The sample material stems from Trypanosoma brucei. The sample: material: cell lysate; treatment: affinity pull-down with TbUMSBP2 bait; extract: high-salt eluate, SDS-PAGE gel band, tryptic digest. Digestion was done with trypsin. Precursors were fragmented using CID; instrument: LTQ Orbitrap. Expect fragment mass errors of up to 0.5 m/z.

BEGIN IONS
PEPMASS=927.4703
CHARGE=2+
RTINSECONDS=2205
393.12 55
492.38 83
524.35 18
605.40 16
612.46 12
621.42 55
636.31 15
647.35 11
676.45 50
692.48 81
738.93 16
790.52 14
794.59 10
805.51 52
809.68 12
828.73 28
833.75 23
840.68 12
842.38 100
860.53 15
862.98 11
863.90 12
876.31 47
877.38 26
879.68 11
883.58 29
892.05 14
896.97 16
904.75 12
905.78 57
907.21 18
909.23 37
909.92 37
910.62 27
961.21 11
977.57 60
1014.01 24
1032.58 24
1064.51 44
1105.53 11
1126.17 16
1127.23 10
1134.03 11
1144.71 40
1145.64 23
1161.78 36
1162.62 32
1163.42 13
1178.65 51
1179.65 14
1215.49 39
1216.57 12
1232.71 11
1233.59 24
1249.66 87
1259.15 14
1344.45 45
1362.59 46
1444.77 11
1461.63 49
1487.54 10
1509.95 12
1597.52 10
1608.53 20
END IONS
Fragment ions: 393.12: y3+, 492.38: y4+, 621.42: y5+, 692.48: y6+, 805.51: y7+, 876.31: y8+, 977.57: y9+, 1064.51: y10+, 1178.65: y11+, 1249.66: y12+, 1509.95: y14+, 842.38: y15++, 892.05: y16++, 605.40: b5+, 676.45: b6+, 790.52: b7+, 1233.59: b12+, 1461.63: b14+, 1232.71: y12-NH3+, 860.53: b8-NH3+, 1032.58: b10-NH3+, 1444.77: b14-NH3+, 1362.59: y13+ or b13+, 1179.65: y11+ 13C
First choice: AVC[+71.0371]M[+15.9949]IANSTAIAEVFAR, probability 85%
Mods: propionamide on C3 and oxidation on M4 | Molecular formula: C79H132N22O25S2 | Theoretical neutral mass: 1852.9175 Da | Precursor error: +4.6 ppm | Species: Trypanosoma brucei | Residues the ladder does not order: M4-I5, F15-R17